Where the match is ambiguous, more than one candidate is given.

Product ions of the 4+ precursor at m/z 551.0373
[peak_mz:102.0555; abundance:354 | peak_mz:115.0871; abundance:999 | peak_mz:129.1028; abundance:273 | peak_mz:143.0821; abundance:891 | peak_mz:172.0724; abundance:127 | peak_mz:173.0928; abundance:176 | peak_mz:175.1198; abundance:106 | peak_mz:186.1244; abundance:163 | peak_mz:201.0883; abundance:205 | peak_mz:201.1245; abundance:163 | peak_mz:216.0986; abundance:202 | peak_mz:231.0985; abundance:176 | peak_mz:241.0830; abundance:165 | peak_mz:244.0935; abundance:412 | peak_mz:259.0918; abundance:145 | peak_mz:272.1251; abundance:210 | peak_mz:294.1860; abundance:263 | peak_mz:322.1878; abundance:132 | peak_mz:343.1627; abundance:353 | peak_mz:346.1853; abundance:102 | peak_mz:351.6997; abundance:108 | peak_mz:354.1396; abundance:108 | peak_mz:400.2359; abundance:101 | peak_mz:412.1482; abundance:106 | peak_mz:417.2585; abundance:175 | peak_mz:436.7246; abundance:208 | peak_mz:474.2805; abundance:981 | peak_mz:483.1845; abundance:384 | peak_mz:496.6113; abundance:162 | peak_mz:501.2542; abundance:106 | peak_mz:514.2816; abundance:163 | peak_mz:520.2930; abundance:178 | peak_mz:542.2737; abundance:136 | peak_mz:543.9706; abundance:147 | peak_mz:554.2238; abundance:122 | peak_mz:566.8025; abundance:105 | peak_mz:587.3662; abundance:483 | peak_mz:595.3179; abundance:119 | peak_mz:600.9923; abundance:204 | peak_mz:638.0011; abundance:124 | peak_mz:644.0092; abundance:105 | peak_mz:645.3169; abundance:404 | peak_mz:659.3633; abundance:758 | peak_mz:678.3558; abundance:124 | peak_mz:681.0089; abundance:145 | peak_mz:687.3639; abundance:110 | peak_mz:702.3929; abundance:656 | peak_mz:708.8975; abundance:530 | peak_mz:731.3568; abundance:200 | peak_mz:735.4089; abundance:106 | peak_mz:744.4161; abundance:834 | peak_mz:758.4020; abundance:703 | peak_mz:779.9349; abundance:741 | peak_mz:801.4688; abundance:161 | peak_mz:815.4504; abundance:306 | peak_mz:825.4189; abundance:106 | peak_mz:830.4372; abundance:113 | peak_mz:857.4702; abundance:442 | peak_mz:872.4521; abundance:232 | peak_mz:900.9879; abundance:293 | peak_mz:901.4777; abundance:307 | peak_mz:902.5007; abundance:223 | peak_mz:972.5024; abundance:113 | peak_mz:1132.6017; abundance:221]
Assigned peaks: 417.2585 y4, 474.2805 y5, 587.3662 y6, 294.1860 y6++, 702.3929 y7, 351.6997 y7++, 801.4688 y8, 1132.6017 y11, 566.8025 y11++, 659.3633 y13++, 708.8975 y14++, 744.4161 y15++, 496.6113 y15+++, 779.9349 y16++, 520.2930 y16+++, 815.4504 y17++, 543.9706 y17+++, 900.9879 y19++, 600.9923 y19+++, 644.0092 y20+++, 143.0821 b2, 272.1251 b3, 129.1028 y1-H2O, 400.2359 y4-NH3, 735.4089 y15-H2O++, 554.2238 b6-H2O, 115.0871 a2, 172.0724 internal GN, 173.0928 internal AE-CO, 186.1244 internal GK, 201.0883 internal AE, 201.1245 internal TV, 231.0985 internal TE, 241.0830 internal EE-H2O, 259.0918 internal EE, 343.1627 internal DLGG, 102.0555 Imm-E
Suggested sequence: AAEEGNAAAVGKTETVDLGGGRK
Posterior probability: 99%
Mods: none
Monoisotopic mass: 2200.1084 Da
Error: +5.3 ppm
Share of listed intensity explained: 68%
Cleavages seen: 14 of 22
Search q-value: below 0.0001
Protein's organism: Nitratidesulfovibrio vulgaris
Observed mass: 2200.120 Da

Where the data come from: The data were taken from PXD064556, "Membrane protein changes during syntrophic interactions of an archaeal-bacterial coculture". Organisms in this study: Nitratidesulfovibrio vulgaris str. Hildenborough and Methanococcus maripaludis S2. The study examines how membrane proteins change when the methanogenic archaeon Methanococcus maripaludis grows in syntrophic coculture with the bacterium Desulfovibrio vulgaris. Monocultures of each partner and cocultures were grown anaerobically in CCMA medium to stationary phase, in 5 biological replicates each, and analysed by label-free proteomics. The proteins underwent trypsin digestion. The peptide ions were fragmented by HCD; the mass spectrometer was Orbitrap Exploris 480.